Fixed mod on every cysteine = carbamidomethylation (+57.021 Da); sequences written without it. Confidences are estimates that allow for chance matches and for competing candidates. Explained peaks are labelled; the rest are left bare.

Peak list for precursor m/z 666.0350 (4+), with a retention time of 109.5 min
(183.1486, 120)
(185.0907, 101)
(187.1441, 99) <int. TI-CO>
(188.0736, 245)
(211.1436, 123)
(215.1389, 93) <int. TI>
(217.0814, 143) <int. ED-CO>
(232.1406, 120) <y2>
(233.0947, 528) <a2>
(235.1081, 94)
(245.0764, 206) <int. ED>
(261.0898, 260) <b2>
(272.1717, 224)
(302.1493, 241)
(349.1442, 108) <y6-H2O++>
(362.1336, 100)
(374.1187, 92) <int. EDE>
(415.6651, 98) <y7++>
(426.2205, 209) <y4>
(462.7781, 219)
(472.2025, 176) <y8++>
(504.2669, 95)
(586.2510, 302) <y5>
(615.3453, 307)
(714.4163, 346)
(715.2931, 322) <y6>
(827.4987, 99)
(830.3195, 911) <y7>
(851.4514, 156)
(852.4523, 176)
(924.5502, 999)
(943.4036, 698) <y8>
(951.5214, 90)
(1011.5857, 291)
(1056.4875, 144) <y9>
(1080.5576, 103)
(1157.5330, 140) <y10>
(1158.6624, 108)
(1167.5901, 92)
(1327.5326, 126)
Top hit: MEDEEELAHQYETIIDECGHGR, very likely, 90%
Mods: only the fixed ones | Chemical formula: C109H165N31O43S2 | Monoisotopic mass: 2660.1119 Da | Precursor mass error: -0.4 ppm | Matched intensity: 51% | Cleavages seen: 9 of 21 | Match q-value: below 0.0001
Probably co-isolated: ATFSPIVTLEPR, charge 2, m/z 665.87; its peaks: 272.1717 y2; 615.3453 y5; 714.4163 y6; 827.4987 y7; 924.5502 y8; 1011.5857 y9

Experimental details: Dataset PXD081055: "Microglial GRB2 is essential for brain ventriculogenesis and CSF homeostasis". The sample originates from Mus musculus. Proteolysis: trypsin. Fragmentation by HCD; spectra measured on Q Exactive Plus.